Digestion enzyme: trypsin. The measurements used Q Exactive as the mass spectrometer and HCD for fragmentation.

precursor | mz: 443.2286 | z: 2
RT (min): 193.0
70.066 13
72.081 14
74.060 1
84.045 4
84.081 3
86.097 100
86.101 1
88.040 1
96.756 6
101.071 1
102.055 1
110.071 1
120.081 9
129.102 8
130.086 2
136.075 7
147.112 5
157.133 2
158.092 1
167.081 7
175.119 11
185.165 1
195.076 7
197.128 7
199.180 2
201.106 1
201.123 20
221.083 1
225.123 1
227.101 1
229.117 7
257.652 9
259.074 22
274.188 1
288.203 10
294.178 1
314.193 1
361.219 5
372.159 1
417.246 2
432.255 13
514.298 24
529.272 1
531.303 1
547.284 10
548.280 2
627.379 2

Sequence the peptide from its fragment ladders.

The uncharged mass of the precursor at m/z 443.2286 (2+) is 884.443 Da.

y ladder, starting at 19.018 for water plus a proton, read from the C-terminus:
y1 175.119: +156.101 = R
y2 288.203: +113.084 = L/I
y3 417.246: +129.043 = E
y4 514.298: +97.052 = P
y5 627.379: +113.081 = L/I
From: last y ion; to: whole peptide (MH+); difference: 258.07 = tentatively E + E

b series from the N-terminal end, starting value H+ (1.007):
b2 259.074: +258.067 = tentatively E + E
b3 372.159: +113.085 = L/I

Putting the steps together: <gap 258.067>LPELR. This is not a full sequence. Read L as L or I.

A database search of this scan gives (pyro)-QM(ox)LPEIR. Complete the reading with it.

Gap 258.067 -> (pyro)-QM(ox) (258.067)
The whole peptide comes to 884.443 Da, against 884.443 measured.

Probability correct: 99%
Interpreted peaks: 70.07 is P immonium, 84.05 is a1, 86.10 is L/I immonium, 101.07 is Q immonium, 102.06 is E immonium, 158.09 is y1-NH3, 175.12 is y1, 195.08 is b2-CH4SO, 227.10 is PE internal, 257.65 is y4++, 259.07 is b2, 288.20 is y2, 314.19 is y5++, 372.16 is b3, 417.25 is y3, 514.30 is y4, 627.38 is y5